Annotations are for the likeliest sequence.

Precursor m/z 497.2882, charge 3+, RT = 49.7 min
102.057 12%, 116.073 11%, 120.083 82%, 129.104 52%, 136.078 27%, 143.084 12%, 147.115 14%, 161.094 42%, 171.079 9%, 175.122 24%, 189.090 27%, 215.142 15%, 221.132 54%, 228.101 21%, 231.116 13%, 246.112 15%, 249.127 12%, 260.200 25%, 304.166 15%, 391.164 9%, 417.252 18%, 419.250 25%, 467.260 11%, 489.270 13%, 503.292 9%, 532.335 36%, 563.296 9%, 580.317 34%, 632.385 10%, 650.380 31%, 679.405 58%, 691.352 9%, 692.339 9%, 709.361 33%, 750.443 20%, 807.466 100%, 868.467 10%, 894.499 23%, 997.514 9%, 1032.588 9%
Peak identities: {"a1": 102.057, "imm. Y": 136.078, "y1": 175.122, "a2": 215.142, "y2": 304.166, "y3": 417.252, "y4-NH3": 563.296, "y4": 580.317, "y5-H2O": 691.352, "y5-NH3": 692.339, "y5": 709.361, "y8": 1032.588}
Possible sequences:
1. ELSKPLIEYIER - 99%
Formula: C68H112N16O21
Mass error: +16.1 ppm
Bonds covered: 6 of 11
Protein: DUF1149 domain-containing protein (CKN69_00755, A0A5F0N635)
Location: 94-105
Species: Carnobacterium divergens
Apparently also in the isolation window: TSGAFIMLR/2 at m/z 498.28, with b2 189.090, b3 246.112, y3 419.250, y4 532.335, y5 679.405, y6 750.443, y7 807.466, y8 894.499

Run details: The sample: material: bacterial cells; medium: meat simulation medium; time: exponential growth phase. The peptides result from digestion with trypsin. Acquisition details: instrument Q Exactive HF-X, fragmentation HCD.